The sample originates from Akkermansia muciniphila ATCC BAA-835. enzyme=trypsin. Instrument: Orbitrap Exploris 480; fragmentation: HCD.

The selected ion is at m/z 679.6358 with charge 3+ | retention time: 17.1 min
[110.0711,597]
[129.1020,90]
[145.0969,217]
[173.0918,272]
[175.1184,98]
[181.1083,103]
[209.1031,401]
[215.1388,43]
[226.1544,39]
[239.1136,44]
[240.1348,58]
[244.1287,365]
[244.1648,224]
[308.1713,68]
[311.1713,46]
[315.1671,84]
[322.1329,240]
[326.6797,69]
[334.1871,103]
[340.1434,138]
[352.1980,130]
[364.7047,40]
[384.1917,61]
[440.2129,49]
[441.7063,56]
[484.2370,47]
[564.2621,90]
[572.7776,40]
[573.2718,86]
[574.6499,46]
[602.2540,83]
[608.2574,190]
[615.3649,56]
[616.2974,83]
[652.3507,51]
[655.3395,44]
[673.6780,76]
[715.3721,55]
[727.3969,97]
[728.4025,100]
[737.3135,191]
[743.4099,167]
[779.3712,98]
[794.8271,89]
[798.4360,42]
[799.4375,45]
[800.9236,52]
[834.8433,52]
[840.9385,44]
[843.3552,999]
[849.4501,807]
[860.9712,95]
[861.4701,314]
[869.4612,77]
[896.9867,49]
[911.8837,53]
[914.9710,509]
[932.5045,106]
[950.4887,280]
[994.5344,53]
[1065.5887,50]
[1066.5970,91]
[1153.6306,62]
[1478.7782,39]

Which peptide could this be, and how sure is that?
LTHPDAFEEDDDSYARR [99%]

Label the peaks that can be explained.
110.0711 is H immonium, 175.1184 is y1, 215.1388 is b2, 326.6797 is y5²⁺, 334.1871 is b3-H2O, 352.1980 is b3, 384.1917 is y6²⁺, 441.7063 is y7²⁺, 608.2574 is y15³⁺, 652.3507 is y5, 737.3135 is y12²⁺, 794.8271 is y13²⁺, 834.8433 is y14-NH3²⁺, 843.3552 is y14²⁺, 911.8837 is y15²⁺
Another precursor seems to contribute: TAAAPAAAEKSPVAAPESAVPK, charge 3, m/z 678.70; its peaks: 173.0918 is b2, 244.1287 is b3, 244.1648 is y2, 315.1671 is b4, 727.3969 is y7, 798.4360 is y8, 1065.5887 is y11